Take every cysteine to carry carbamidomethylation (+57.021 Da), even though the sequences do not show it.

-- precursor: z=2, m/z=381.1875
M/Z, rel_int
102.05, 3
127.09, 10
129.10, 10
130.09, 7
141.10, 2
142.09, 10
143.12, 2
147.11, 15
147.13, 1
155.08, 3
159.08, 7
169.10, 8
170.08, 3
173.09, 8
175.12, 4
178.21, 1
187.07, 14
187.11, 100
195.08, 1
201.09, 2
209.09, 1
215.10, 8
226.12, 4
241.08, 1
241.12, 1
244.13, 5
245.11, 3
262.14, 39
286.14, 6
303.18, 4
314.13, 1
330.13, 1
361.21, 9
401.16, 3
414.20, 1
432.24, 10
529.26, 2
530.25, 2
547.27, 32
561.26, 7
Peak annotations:
187.11,a(2)
262.14,y(2)
547.27,y(5)
147.11,y(1)
187.07,DA internal
432.24,y(4)
129.10,y(1)-H2O
361.21,y(3)
215.10,b(2)
159.08,DA-CO internal
130.09,y(1)-NH3
286.14,VDA internal
244.13,y(2)-H2O
401.16,b(4)
245.11,y(2)-NH3
529.26,y(5)-H2O
330.13,b(3)
Putative IDs:
* DVDAVDK [0.95]
Elemental formula: C31H52N8O14
Calculated mass: 760.3603 Da
Precursor mass error: +0.2 ppm
Share of listed intensity explained: 77%
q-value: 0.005
Measured neutral mass: 760.360 Da
Stretches of unproven order: D1-V2

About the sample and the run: Protein digestion was performed with trypsin. Source instrument: Orbitrap Fusion Lumos.